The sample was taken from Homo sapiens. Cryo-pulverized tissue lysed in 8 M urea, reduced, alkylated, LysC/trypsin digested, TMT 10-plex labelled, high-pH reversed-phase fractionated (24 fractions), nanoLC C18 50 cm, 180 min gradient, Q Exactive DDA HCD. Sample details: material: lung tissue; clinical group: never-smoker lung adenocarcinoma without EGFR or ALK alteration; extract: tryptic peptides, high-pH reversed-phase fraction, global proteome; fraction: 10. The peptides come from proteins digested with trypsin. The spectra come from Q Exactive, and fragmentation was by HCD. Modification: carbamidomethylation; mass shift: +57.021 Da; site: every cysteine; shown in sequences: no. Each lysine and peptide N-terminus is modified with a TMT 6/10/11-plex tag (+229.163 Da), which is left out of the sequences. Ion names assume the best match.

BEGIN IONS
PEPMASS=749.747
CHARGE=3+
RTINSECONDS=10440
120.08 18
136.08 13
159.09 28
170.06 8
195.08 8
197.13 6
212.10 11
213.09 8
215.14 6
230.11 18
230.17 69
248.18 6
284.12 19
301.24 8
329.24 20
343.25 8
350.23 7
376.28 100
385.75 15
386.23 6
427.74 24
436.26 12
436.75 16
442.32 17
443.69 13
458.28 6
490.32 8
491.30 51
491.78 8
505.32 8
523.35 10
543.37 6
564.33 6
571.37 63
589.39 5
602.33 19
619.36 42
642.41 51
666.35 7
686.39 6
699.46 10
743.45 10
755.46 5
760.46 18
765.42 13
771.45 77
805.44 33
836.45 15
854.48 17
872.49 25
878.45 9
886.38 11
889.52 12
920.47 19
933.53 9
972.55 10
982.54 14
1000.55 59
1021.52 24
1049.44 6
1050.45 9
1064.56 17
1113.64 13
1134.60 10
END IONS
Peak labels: 376.28 (y1 +K), 491.30 (y2 +D), 619.36 (y3 +Q), 805.44 (y4 +W), 920.47 (y5 +D), 1021.52 (y6 +T), 1134.60 (y7 +L), 329.24 (b1 +V), 442.32 (b2 +L), 571.37 (b3 +E), 642.41 (b4 +A), 771.45 (b5 +E), 872.49 (b6 +T), 1000.55 (b7 +Q), 1113.64 (b8 +I), 602.33 (y3-17), 854.48 (b6-18), 982.54 (b7-18), 301.24 (a1), 543.37 (a3), 743.45 (a5), 972.55 (a7), 197.13 (int LT-18), 212.10 (int TQ-18), 215.14 (int LT), 230.11 (int TQ), 159.09 (immonium W), 230.17 (intact tag)
Best hit: VLEAETQILTDWQDK, 99%
Calculated monoisotopic mass: 2246.2200 Da | Share of listed intensity explained: 69% | Bonds covered: 14 of 14 | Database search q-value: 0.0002 | From protein: Transcriptional adapter 3 (TADA3, O75528) | Protein positions: 63-77 | Organism: Homo sapiens